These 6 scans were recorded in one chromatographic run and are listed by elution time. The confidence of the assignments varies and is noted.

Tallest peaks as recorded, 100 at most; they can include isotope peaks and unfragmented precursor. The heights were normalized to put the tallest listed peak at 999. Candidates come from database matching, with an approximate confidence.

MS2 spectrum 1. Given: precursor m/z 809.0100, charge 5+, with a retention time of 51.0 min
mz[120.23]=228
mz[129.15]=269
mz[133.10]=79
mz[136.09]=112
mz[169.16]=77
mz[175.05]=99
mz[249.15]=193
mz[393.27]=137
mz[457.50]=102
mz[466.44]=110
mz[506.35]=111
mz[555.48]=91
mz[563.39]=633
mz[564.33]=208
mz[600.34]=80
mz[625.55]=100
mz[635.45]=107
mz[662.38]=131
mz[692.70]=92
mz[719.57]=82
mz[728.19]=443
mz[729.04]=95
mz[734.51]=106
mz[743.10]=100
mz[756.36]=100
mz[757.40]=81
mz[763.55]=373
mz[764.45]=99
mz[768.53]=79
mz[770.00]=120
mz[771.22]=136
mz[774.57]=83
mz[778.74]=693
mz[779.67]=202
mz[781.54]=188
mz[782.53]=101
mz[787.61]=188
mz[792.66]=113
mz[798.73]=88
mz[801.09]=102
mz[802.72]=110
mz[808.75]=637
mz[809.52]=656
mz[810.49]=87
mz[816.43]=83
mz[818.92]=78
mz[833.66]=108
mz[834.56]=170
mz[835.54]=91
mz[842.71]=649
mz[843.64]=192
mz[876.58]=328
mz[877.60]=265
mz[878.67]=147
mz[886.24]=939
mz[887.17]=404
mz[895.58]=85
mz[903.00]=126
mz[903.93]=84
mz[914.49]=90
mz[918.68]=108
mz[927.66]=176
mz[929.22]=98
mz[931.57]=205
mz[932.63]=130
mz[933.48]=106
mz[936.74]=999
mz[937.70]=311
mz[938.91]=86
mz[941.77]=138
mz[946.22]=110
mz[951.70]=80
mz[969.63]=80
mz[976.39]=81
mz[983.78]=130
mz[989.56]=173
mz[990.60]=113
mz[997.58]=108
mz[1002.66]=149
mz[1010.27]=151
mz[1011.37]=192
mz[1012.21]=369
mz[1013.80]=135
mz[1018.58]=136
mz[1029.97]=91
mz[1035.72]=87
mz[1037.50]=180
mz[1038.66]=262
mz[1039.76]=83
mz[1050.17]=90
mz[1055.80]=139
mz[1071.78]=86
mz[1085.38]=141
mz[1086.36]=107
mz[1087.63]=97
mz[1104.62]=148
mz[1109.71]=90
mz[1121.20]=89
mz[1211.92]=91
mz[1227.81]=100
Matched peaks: y_3 +AFR (393.27); y_4 +L (506.35); y_5 +G (563.39); y_6 +V (662.38); y_7 +T (763.55); y_8 +A (834.56); y_9 +P (931.57); y_10 +A (1002.66); y_12 +PQ (1227.81); y_14^2 +AR (728.19); y_15^2 +T (778.74); y_16^2 +Q (842.71); y_17^2 +S (886.24); y_18^2 +T (936.74); y_19^2 +F (1010.27); y_20^2 +G (1038.66); y_23^2 +GEC(cam) (1211.92); b_5 (635.45); b_7 +QL (876.58); b_8 +L (989.56); b_9 +D (1104.62); b_16^2 (903.00); b_19^2 +C(cam)GF (1085.38); Imm-F (120.23); Imm-Y (136.09); y_5 13C (564.33); y_7 13C (764.45); y_8 13C (835.54); y_9 13C (932.63); b_8 13C (990.60)
Shortlist:
1. LYKDDQLLDDGKTLGEC(cam)GFTSQTARPQAPATVGLAFR with an M+1 precursor | 0.85
Intensity explained: 46%
Order not shown by the fragments: L1-D5, Q6-L7, D10-L14, G15-E16, A24-R25, P26-Q27, A35-R37

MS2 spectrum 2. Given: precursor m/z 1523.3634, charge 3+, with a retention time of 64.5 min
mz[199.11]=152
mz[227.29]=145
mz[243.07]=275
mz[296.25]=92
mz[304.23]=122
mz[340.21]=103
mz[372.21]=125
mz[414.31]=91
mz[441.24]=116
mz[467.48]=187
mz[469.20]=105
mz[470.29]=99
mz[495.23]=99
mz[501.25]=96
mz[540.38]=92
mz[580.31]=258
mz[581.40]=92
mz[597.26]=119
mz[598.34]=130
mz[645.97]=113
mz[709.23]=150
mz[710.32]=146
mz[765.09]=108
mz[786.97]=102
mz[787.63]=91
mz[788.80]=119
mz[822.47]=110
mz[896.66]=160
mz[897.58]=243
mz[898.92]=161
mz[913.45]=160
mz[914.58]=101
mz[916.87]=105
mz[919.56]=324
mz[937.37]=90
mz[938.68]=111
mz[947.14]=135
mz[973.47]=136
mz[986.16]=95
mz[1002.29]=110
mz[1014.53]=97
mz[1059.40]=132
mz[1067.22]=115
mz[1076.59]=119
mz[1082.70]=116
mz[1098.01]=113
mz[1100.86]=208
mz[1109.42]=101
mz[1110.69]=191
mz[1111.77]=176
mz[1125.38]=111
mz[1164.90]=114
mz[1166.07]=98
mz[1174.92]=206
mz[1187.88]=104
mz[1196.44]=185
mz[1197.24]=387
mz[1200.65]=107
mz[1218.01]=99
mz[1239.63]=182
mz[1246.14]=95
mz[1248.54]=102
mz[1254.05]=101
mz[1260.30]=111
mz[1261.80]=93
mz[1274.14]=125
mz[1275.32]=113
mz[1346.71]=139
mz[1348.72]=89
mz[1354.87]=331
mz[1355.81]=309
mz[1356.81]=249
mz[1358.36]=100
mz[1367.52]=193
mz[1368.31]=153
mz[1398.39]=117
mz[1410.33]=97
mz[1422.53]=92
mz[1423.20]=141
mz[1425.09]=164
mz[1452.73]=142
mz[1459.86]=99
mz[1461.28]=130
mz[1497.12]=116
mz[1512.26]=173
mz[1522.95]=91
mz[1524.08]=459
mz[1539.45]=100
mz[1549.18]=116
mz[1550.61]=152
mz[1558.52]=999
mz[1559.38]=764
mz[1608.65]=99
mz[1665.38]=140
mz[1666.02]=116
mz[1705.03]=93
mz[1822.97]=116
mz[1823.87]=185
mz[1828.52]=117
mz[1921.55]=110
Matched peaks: y_2 +ER (304.23); y_3 +Y (467.48); y_4 +L (580.31); y_6 +LE (822.47); y_7 +P (919.56); y_8 +Y (1082.70); y_26^2 (1558.52); y_27^2 +V (1608.65); y_28^2 +N (1665.38); y_30^2 +YY (1828.52); y_35^3 (1410.33); b_2 +LL (227.29); b_4 +NQ (469.20); b_5 +E (598.34); b_8 +EGE (913.45); b_9 +Y (1076.59); b_10 +Y (1239.63); b_12 +NV (1452.73); b_22^2 (1248.54); y_34^3 or y_22^2 (1367.52); y_32^2 or b_33-H2O^2 (1921.55); y_4 13C (581.40); b_8 13C (914.58)
Shortlist:
1. LLNQEEGEYYNVPVADADN(deam)C(cam)SLLQKFEAC(cam)NYPLELYER | 0.30
2. LLNQEEGEYYNVPVADADNC(cam)SLLQ(deam)KFEAC(cam)NYPLELYER | 0.25
3. LLNQEEGEYYNVPVADADNC(cam)SLLQKFEAC(cam)N(deam)YPLELYER | 0.20
4. LLNQEEGEYYN(deam)VPVADADNC(cam)SLLQKFEAC(cam)NYPLELYER | 0.05

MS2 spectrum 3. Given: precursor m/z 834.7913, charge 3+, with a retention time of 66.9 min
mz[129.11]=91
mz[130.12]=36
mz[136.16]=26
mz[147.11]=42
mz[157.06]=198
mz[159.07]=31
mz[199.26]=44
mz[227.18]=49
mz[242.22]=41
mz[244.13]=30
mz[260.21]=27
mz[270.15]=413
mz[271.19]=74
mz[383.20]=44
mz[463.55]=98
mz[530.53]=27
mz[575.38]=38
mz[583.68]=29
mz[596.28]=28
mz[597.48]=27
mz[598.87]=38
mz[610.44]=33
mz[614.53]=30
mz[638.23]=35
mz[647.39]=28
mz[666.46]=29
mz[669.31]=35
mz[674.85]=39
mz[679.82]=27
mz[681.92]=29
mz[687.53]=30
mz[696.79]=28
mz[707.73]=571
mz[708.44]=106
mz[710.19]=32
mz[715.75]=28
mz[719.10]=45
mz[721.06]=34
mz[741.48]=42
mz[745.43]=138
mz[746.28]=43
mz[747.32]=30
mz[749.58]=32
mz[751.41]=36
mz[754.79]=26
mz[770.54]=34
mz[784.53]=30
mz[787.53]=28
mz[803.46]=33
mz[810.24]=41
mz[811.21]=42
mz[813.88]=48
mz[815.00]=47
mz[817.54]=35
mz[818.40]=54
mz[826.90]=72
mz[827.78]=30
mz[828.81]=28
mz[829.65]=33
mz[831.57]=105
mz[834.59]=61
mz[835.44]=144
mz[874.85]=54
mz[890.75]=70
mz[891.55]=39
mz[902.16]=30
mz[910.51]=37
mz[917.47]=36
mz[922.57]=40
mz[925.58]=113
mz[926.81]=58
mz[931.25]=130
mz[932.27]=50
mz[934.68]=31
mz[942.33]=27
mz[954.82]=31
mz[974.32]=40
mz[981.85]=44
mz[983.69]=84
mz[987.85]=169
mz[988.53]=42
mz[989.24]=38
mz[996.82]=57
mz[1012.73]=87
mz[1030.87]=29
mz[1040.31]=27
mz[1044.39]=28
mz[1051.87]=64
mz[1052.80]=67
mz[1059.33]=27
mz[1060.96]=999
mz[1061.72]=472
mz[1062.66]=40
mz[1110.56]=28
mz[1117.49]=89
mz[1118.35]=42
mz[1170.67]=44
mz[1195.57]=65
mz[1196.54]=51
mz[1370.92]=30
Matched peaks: y_1 +K (147.11); y_2 +I (260.21); y_8 (925.58); y_8^2 (463.55); y_16^2 (983.69); y_18^2 +PG (1060.96); y_18^3 (707.73); y_19^2 +L (1117.49); y_19^3 (745.43); b_1 +(carb)-L (157.06); b_2 +L (270.15); b_3 +L (383.20); a_1 or y_1-H2O (129.11); Imm-W (159.07)
Shortlist:
1. (carb)-LLLPGWC(cam)HLTVEDGPREILIK | 0.90
Intensity explained: 41%
Order not shown by the fragments: P4-G5, W6-D13, G14-L19

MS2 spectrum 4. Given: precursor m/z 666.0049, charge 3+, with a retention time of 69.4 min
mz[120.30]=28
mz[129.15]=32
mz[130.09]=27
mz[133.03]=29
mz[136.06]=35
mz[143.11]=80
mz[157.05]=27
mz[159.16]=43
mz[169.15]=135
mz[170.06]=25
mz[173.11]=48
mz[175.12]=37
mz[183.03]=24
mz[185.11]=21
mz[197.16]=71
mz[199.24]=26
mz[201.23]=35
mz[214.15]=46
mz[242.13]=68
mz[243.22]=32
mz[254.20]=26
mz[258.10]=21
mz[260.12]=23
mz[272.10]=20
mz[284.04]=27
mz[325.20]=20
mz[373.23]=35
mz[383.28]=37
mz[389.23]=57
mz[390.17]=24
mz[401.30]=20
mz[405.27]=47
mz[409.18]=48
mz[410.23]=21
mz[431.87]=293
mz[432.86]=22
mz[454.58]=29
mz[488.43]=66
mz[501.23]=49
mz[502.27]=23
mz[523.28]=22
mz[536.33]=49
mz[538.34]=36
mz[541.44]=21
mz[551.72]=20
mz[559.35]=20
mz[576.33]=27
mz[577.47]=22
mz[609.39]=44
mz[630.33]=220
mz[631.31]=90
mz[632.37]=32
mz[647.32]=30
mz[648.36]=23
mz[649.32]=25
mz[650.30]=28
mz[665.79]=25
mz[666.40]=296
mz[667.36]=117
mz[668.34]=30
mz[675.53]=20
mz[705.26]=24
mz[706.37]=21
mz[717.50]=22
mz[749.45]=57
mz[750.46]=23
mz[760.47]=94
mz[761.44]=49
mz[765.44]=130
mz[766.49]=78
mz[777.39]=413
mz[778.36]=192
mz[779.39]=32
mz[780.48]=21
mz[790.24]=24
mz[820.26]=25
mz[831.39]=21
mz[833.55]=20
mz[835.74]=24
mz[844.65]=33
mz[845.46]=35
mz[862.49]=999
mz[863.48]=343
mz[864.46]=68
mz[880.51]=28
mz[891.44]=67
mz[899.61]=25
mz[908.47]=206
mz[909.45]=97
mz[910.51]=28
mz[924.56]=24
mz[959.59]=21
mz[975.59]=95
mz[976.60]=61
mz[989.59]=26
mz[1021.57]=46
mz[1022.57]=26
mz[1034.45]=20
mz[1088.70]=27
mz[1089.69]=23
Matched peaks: y_1 +R (175.12); y_3 +SF (409.18); y_4 +E (538.34); y_5 +A (609.39); y_7 +VG (765.44); y_8 +P (862.49); y_8^2 (431.87); y_9 +L (975.59); y_10 +I (1088.70); b_2 +(cam)-LA (242.13); b_3 +M (373.23); b_4 +Q (501.23); b_5 +E (630.33); b_6 +F (777.39); b_7 +M (908.47); b_8 +I (1021.57); b_6-NH3 (760.47); b_7-NH3 (891.44); a_1 (143.11); a_2 (214.15); b_5 13C (631.31); b_6-NH3 13C (761.44); y_7 13C (766.49); b_6 13C (778.36); y_8 13C (863.48); b_7 13C (909.45); y_9 13C (976.60); b_8 13C (1022.57); y_10 13C (1089.69)
Shortlist:
1. (cam)-LAMQEFMILPVGAESFR | 0.70

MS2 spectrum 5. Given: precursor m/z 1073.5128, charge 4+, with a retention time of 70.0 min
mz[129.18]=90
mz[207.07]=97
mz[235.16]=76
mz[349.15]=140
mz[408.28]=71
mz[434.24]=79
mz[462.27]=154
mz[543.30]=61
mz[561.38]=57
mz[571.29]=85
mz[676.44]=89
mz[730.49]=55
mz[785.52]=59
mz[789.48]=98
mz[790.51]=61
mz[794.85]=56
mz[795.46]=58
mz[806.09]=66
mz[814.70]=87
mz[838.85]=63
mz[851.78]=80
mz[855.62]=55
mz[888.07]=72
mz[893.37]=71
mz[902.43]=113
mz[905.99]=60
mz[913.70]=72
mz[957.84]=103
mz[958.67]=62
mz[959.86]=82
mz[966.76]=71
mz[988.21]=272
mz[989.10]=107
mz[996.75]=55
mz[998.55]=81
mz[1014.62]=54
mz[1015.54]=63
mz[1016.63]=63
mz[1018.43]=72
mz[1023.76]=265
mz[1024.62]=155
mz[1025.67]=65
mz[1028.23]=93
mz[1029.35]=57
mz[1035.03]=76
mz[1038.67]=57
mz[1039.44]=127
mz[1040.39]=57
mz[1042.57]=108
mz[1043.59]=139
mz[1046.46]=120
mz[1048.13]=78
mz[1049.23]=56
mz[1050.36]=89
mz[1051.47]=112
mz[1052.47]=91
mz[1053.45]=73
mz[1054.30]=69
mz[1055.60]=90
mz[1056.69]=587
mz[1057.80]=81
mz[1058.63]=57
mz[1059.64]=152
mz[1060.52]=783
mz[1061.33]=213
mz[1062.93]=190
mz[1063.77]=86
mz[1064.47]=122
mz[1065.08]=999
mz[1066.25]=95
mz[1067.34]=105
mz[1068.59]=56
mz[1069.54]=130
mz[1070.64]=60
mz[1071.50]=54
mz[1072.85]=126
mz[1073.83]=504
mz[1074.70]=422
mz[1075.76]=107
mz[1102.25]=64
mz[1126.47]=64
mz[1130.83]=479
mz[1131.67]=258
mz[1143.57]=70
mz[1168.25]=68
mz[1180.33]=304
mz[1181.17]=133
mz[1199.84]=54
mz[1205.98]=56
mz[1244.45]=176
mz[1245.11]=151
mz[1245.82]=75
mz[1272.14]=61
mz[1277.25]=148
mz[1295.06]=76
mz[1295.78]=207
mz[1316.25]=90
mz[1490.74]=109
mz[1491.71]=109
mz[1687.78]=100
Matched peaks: y_4 (408.28); y_5 +Y (571.29); y_20^2 (1130.83); y_21^2 +V (1180.33); y_22^2 +E (1245.11); y_23^2 +T (1295.78); y_33^3 (1244.45); b_2 +SF (235.16); b_3 +N (349.15); b_4 +I (462.27); b_5 +V (561.38); b_6 +D (676.44); b_7 +I (789.48); b_9 +KP (1014.62); b_11 +AN (1199.84); b_13^2 +ME (730.49); b_14^2 +E (794.85); b_15^2 +L (851.78); y_1-H2O (129.18); y_9-H2O (1015.54); b_10-NH3 (1068.59); a_2 (207.07); a_4 (434.24); y_30^2 or b_30^2 (1687.78); b_7 13C (790.51)
Shortlist:
1. SFNIVDIKPANMEELTEVITAAEFHPNSC(cam)N(deam)TFVYSSSK | 0.40
2. SFNIVDIKPANMEELTEVITAAEFHPN(deam)SC(cam)NTFVYSSSK | 0.30
3. SFNIVDIKPAN(deam)MEELTEVITAAEFHPNSC(cam)NTFVYSSSK | 0.10

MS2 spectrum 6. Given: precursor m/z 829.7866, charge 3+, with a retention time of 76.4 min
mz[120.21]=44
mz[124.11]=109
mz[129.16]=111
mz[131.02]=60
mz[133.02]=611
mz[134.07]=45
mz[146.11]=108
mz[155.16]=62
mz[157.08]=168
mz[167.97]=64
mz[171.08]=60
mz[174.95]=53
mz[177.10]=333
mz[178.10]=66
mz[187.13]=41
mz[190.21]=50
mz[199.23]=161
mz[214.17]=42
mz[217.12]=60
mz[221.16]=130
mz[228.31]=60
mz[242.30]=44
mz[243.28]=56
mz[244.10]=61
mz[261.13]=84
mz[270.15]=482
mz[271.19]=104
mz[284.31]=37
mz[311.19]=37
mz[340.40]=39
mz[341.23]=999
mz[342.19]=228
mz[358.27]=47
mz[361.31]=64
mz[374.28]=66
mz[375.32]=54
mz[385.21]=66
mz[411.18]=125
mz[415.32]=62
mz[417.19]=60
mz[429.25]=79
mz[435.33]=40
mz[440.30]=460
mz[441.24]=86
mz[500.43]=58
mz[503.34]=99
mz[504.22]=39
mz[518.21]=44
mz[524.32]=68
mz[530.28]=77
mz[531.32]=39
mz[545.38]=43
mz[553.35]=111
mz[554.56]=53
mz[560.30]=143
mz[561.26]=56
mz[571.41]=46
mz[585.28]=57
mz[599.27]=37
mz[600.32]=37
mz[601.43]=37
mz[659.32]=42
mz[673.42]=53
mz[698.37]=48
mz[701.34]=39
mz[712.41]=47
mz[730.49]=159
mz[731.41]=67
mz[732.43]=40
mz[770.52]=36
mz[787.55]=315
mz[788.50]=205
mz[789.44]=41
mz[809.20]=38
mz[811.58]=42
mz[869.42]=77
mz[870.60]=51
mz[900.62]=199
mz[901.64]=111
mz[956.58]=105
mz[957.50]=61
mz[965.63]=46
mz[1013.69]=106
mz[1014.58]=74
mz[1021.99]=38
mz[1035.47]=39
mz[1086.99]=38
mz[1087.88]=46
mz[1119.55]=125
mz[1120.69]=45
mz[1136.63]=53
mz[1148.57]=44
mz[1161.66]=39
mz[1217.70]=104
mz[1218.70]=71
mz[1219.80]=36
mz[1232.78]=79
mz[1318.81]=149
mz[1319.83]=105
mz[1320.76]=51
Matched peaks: y_2 +NK (261.13); y_3 +L (374.28); y_4 +E (503.34); y_5 +G (560.30); y_6 +I (673.42); y_7 +G (730.49); y_8 +G (787.55); y_9 +L (900.62); y_10 +L (1013.69); y_12 +GF (1217.70); y_13 +T (1318.81); b_1 +(carb)-L (157.08); b_2 +I (270.15); b_3 +A (341.23); b_4 +V (440.30); b_5 +I (553.35); y_2-NH3 (244.10); y_7-H2O (712.41); a_1 or y_1-H2O (129.16); Imm-F (120.21); b_4 13C (441.24); y_4 13C (504.22); y_5 13C (561.26); y_7 13C (731.41); y_8 13C (788.50); y_9 13C (901.64); y_10 13C (1014.58); y_12 13C (1218.70); y_13 13C (1319.83)
Shortlist:
1. (carb)-LIAVIGDEDTVTGFLLGGIGELNK | 0.90
Intensity explained: 48%
Order not shown by the fragments: G6-V11, G13-F14, N23-K24

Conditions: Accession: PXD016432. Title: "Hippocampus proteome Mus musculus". Sample: Mus musculus. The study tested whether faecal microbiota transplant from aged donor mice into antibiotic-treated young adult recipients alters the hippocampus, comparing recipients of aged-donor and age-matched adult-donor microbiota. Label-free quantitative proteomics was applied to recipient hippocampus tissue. The enzyme used for digestion was trypsin. Instrument: Orbitrap Fusion ETD, HCD. MS2 resolution: low (0.5 m/z tolerance).